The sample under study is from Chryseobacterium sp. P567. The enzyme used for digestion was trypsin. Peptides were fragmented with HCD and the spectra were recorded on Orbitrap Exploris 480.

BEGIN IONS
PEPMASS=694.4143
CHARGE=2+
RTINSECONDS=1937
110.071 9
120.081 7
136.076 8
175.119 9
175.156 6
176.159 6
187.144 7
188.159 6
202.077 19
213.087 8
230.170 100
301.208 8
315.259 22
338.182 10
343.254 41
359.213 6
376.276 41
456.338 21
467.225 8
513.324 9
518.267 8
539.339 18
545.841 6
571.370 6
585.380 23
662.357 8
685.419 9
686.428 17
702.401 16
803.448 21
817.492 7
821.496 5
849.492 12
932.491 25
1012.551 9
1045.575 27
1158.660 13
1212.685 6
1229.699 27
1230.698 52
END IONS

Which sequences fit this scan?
{"[+229.1629]-LIETYYK[+229.1629]": "very strong, 99%"}

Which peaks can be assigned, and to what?
136.076	immonium Y
230.170	tag ion
315.259	a1
343.254	b1
376.276	y1
456.338	b2
539.339	y2
585.380	b3
686.428	b4
702.401	y3
803.448	y4
821.496	a5
849.492	b5
932.491	y5
1012.551	b6
1045.575	y6

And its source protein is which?
Single-stranded-DNA-specific exonuclease RecJ (recJ, A0A1Z3W7H8, Chryseobacterium indologenes), residues 370 to 376 (not unique: other genes encoding it, 2).

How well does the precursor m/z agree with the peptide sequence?
Taking 694.4155 as the calculated m/z, the error equals -1.7 ppm.

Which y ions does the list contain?
y1, y2, y3, y4, y5 and y6.

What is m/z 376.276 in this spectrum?
The m/z 376.276 peak is y1, meaning the last residue (K), charge 1+.